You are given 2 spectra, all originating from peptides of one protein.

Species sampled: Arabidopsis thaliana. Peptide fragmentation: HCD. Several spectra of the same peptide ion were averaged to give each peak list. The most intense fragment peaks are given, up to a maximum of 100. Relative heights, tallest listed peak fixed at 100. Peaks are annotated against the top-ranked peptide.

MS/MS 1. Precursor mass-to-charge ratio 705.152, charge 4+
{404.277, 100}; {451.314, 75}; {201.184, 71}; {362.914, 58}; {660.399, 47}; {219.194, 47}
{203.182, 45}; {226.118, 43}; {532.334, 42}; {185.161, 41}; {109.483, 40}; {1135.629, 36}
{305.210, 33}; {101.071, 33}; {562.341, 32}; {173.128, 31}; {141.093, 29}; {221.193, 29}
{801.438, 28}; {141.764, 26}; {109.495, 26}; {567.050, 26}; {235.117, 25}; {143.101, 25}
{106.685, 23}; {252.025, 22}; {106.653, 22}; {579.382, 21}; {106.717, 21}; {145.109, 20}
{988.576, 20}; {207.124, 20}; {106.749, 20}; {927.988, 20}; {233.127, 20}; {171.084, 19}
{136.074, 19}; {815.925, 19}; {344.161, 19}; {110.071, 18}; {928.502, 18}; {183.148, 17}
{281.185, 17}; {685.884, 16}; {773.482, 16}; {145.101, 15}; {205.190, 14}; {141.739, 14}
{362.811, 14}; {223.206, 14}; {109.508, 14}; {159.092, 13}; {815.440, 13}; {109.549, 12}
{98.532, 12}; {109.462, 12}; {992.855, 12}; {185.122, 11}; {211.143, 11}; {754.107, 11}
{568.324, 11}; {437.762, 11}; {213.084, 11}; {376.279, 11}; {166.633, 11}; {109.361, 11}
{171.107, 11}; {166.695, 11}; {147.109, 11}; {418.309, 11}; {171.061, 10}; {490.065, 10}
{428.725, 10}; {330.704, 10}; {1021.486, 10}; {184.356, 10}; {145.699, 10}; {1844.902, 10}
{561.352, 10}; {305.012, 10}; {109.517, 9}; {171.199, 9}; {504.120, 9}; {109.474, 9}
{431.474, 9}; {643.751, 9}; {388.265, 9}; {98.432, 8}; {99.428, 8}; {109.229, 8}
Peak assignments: 451.314 [y1 +K[iTRAQ8plex]], 579.382 [y2 +Q], 404.277 [b1 +[iTRAQ8plex]-V], 532.334 [b2 +Q], 660.399 [b3 +Q], 773.482 [b4 +I], 988.576 [b6 +TN], 1135.629 [b7 +F], 815.440 [b11(2+)], 927.988 [b13(2+) +PQ], 562.341 [y2-NH3], 376.279 [a1], 101.071 [imm Q], 110.071 [imm H], 136.074 [imm Y], 305.210 [intact tag], 928.502 [b13(2+) iso1]
Proposed peptide: [iTRAQ8plex]-VQQITNFPHPYPQLASLQK[iTRAQ8plex] (99%)

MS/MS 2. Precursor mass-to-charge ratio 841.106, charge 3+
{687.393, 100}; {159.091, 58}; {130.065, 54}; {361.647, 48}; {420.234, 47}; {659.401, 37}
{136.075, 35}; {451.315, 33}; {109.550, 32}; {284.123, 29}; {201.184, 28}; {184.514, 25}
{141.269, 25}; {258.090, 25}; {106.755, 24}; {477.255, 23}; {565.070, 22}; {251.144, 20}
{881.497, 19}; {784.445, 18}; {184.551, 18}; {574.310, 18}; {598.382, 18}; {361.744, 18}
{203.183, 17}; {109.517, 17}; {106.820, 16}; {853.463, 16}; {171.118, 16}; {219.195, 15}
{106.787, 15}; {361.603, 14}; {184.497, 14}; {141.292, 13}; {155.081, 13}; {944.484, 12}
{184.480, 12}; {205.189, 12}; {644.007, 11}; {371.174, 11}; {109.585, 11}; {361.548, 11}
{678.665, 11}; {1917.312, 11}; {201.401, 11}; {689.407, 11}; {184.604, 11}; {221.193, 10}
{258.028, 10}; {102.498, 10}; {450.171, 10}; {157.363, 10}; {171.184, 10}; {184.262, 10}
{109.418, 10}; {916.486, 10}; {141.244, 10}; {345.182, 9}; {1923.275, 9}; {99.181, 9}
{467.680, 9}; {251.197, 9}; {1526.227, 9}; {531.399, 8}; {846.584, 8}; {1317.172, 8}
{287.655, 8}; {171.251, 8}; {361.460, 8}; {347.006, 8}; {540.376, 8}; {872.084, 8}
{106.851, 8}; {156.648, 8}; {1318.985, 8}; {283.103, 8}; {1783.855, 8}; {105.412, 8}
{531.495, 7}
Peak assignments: 451.315 [y1 +K[iTRAQ8plex]], 598.382 [y2 +F], 881.497 [y5 +PGE], 420.234 [b1 +[iTRAQ8plex]-D], 477.255 [b2 +G], 574.310 [b3 +P], 687.393 [b4 +L], 784.445 [b5 +P], 659.401 [a4], 284.123 [int(PGE)], 371.174 [int(LPC[Carbamidomethyl])], 136.075 [imm Y], 159.091 [imm W]
Proposed peptide: [iTRAQ8plex]-DGPLPC[Carbamidomethyl]LFWSYPGEFK[iTRAQ8plex] (99%)

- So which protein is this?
  Probable glutamyl endopeptidase, chloroplastic (GEP, Q8VZF3).

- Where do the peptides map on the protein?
  VQQITNFPHPYPQLASLQK (634-652), DGPLPCLFWSYPGEFK (680-695).

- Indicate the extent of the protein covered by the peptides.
  Coverage: 35 of 960 residues, 4%.